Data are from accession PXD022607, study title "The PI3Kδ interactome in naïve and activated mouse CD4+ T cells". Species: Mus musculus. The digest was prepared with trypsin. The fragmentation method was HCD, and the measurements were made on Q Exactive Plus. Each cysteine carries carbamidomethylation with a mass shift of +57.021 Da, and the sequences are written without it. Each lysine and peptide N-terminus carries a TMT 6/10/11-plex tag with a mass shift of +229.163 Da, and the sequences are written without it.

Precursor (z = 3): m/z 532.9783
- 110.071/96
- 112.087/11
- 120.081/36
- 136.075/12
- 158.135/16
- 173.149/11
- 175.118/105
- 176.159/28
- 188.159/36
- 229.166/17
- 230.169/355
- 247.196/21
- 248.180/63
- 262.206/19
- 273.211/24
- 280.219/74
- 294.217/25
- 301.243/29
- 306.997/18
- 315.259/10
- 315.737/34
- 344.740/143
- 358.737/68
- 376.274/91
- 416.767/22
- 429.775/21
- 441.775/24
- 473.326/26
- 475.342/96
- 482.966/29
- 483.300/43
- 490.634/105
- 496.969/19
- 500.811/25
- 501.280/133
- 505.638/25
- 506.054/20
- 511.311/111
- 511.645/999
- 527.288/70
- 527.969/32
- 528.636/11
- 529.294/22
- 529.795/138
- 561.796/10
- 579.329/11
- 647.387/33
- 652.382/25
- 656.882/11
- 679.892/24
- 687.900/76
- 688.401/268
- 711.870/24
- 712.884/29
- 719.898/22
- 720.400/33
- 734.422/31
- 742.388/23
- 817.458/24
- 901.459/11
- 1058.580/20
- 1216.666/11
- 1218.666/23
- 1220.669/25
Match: KEM(ox)SGDVK
Certainty: high, 90%
Not ruled out: none in contention
Mods: oxidation on M3
Elemental formula: C60[13C]12H124N13[15N]3O21S
Calculated mass: 1595.9161 Da
Bonds covered: 6 of 7
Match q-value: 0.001
Annotated peaks:
  230.17 cleaved tag
  294.22 b1++
  358.74 b2++
  376.27 y1
  475.34 y2
  511.65 precursor-CH4SO+++
  561.80 b6++
  647.39 y4
  734.42 y5
  817.46 y6-CH4SO
  1058.58 b6-CH4SO